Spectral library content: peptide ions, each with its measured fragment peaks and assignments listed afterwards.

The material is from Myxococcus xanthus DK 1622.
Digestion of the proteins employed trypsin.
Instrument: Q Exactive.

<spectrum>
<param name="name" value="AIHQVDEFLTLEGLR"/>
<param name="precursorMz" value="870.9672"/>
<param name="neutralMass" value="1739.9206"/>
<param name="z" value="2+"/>
<mz_values>322.187 778.908 1291.690 1192.621 1419.750 450.247 266.125 175.119 325.151 120.081 304.177 1077.592 761.391 345.224 136.076 673.363 1402.733 157.134 339.216 212.103 185.129 948.567 297.156 549.316 129.103 971.537 474.267 801.483 688.398 155.093 970.526 365.192 862.446 703.397 228.135 1513.819 1174.631 147.113 1078.581 286.140</mz_values>
<intensity_values>10000 9888 9692 9263 8433 5693 5591 4614 4421 4036 3999 3279 3027 2939 2791 2610 2404 2386 2340 2286 2212 2203 1954 1909 1868 1725 1714 1688 1687 1663 1616 1498 1481 1460 1437 1404 1389 1376 1361 1350</intensity_values>
<ann>"b3" "y13 2+" "y11" "y10" "y12" "b4" "internal-HQ" "y1" "" "immonium F" "b3-H2O" "y9" "" "y3" "" "" "y12-NH3" "a2" "" "" "b2" "" "" "b5" "" "" "y4" "y7" "y6" "" "" "internal-HQV" "" "" "internal-QV" "" "" "" "" ""</ann>
</spectrum>
Match confidence: 99%